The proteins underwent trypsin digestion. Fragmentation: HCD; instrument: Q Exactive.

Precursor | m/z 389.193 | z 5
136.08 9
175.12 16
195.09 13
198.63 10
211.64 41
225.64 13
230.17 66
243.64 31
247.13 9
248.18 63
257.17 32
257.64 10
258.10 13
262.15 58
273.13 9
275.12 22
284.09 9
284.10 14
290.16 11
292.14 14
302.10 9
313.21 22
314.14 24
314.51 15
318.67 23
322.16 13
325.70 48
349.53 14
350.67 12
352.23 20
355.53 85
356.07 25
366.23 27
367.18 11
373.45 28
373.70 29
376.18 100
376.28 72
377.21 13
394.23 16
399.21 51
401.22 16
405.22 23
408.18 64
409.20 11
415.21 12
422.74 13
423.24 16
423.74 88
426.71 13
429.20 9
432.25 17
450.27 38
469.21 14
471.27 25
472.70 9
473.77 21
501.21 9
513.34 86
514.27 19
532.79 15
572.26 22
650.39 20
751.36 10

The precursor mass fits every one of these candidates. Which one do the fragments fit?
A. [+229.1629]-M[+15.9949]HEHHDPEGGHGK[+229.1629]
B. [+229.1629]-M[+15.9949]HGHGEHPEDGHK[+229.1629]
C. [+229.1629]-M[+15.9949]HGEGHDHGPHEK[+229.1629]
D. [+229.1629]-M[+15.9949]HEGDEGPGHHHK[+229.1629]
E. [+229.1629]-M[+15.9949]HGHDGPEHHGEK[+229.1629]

The peptide is [+229.1629]-M[+15.9949]HEGDEGPGHHHK[+229.1629] (D). Matched b and y ion counts: 5 for A, 6 for B, 5 for C, 17 for D and 5 for E.

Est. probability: 0.99
Annotated peaks: y1 +K[+229.1629] = 376.28 | y2 +H = 513.34 | y2++ = 257.17 | y3 +H = 650.39 | y3++ = 325.70 | y4++ +H = 394.23 | y5++ +G = 422.74 | y6++ +P = 471.27 | y6+++ = 314.51 | b1 +[+229.1629]-M[+15.9949] = 377.21 | b2 +H = 514.27 | b2++ = 257.64 | b3++ +E = 322.16 | b4++ +G = 350.67 | b5++ +D = 408.18 | b6++ +E = 472.70 | b7++ +G = 501.21 | b2-CH4SO = 450.27 | b5-CH4SO = 751.36 | EGD-H2O internal = 284.09 | PGH internal = 292.14 | EGD internal = 302.10 | PGHH internal = 429.20 | intact tag = 230.17